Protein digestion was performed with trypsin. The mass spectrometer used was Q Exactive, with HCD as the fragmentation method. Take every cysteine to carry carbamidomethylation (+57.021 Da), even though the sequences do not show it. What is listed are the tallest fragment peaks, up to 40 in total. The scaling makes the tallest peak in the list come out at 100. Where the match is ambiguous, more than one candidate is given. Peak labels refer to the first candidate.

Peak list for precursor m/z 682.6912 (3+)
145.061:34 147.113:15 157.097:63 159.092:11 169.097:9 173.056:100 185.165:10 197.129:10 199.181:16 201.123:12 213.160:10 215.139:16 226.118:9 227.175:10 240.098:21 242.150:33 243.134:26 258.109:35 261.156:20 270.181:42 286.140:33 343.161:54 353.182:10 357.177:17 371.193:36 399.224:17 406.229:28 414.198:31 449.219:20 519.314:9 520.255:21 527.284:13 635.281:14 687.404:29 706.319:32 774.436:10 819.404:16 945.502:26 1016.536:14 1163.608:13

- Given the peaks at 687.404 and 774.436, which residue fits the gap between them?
  With a residue mass of 87.032, serine (S) matches the gap of 87.032.

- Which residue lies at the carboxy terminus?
  Lysine (K).

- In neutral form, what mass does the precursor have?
  The calculation (m/z − 1.00728) × 3 returns 2045.052 Da.

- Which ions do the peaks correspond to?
  147.113: y(1)
406.229: y(4)
519.314: y(5)
687.404: y(7)
774.436: y(8)
945.502: y(10)
1016.536: y(11)
1163.608: y(12)
173.056: b(1)
286.140: b(2)
343.161: b(3)
414.198: b(4)
527.284: b(5)
145.061: a(1)
169.097: int. PA
201.123: int. IS
240.098: int. QE-H2O
242.150: int. IQ
258.109: int. QE
353.182: int. IQE-H2O
357.177: int. QEV
371.193: int. IQE

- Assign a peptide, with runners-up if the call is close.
  [Carbamyl]-ELGAIQEVFAGNSPAISATK
ID confidence: probable, 90%

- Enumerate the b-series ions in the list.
  b1, b2, b3, b4 and b5.

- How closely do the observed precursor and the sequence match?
  The computed m/z is 682.6883; the error is therefore +4.3 ppm.